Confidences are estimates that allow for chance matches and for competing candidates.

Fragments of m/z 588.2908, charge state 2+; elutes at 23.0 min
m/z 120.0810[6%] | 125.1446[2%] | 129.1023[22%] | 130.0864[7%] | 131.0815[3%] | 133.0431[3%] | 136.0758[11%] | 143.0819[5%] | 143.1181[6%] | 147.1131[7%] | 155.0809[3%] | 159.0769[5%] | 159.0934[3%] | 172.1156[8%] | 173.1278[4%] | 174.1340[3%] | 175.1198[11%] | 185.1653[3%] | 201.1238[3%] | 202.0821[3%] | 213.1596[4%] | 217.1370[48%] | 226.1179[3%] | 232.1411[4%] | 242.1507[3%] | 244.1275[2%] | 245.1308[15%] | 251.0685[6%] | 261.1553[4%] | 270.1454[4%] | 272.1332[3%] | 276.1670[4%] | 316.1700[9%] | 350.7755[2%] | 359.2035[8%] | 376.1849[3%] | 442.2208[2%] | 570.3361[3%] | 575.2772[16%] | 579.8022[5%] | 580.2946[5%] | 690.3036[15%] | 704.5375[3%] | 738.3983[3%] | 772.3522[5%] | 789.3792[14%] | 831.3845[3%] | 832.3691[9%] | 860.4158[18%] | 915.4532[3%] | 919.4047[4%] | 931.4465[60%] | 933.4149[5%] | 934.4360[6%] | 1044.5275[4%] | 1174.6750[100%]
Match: MIAAVDTDSPR 99%
Modifications: none
Error: +1.6 ppm
Matched intensity: 44%
Bond coverage: 8 of 10
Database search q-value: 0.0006
Protein match: Apoptosis regulator BAX (BAX, Q07812)
Position in protein: 79-89
Organism: Homo sapiens
Peaks accounted for:
931.4465: y9
217.1370: a2
860.4158: y8
575.2772: y5
690.3036: y6
245.1308: b2
789.3792: y7
175.1198: y1
316.1700: b3
359.2035: y3
772.3522: y7-NH3
143.0819: AA internal
1044.5275: y10
242.1507: AAV internal

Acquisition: Sample species: Homo sapiens. Cleaved with trypsin.